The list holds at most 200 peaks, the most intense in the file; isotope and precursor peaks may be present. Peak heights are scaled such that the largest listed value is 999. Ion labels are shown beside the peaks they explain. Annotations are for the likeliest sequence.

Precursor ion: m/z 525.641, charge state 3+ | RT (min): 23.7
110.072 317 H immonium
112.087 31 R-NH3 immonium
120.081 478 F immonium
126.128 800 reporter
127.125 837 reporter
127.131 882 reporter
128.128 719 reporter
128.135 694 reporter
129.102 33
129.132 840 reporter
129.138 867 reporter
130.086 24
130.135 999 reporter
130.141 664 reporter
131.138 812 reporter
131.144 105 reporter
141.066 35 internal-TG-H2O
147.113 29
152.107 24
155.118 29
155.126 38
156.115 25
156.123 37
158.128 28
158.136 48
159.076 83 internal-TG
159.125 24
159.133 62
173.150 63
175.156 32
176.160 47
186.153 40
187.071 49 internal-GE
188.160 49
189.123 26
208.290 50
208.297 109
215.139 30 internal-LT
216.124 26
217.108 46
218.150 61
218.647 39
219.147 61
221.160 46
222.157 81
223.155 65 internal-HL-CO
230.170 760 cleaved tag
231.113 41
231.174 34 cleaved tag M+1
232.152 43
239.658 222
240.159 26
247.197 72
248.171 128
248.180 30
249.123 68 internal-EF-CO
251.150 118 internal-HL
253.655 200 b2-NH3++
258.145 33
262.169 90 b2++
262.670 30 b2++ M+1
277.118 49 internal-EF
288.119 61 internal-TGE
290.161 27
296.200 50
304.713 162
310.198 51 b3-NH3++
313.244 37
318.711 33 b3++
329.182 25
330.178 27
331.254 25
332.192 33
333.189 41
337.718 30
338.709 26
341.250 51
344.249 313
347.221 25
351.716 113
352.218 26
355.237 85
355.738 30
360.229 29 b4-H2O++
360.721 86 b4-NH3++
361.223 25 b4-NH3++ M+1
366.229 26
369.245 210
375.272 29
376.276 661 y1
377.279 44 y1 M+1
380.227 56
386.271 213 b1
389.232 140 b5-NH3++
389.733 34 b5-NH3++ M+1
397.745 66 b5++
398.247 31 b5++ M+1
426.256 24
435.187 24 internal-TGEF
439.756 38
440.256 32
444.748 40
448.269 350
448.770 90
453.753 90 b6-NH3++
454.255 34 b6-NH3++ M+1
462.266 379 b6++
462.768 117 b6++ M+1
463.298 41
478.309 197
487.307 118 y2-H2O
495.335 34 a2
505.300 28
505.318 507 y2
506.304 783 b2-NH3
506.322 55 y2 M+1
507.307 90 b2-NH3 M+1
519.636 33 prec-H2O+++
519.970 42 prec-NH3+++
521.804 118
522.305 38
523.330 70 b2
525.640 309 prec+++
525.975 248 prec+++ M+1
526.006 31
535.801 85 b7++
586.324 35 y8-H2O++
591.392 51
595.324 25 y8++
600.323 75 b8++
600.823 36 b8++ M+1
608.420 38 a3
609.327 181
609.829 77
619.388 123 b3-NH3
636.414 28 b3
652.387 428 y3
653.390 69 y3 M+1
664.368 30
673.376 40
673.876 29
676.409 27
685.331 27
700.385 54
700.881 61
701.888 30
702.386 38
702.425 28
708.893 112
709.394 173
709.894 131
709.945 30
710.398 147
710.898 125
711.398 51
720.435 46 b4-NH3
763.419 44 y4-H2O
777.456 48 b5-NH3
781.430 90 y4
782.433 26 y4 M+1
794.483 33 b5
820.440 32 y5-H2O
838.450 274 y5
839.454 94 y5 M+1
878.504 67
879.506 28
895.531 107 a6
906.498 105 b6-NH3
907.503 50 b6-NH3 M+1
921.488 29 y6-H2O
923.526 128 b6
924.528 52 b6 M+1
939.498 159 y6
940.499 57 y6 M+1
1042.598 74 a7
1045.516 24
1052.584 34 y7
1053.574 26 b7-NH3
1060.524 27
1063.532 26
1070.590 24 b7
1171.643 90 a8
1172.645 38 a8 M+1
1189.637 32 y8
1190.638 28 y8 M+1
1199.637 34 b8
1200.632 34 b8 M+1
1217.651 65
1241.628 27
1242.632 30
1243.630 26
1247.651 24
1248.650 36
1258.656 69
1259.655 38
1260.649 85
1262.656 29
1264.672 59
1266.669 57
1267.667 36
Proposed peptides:
1. (+229.16)-RHLTGEFEK(+229.16) 99%
Elemental formula: C65[13C]8H117N17[15N]2O19 | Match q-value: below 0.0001 | From protein: GTP-binding nuclear protein Ran (RAN, P62826) | Position in protein: 29-37 | Neutral mass: 1573.901 Da | Order not shown by the fragments: none

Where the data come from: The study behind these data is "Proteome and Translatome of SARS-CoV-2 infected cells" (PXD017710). The sample under study is from Homo sapiens. The sample: run type: fraction series; material: cells; fraction: 7. Protein digestion was performed with trypsin. The spectra come from Q Exactive HF, and fragmentation was by HCD.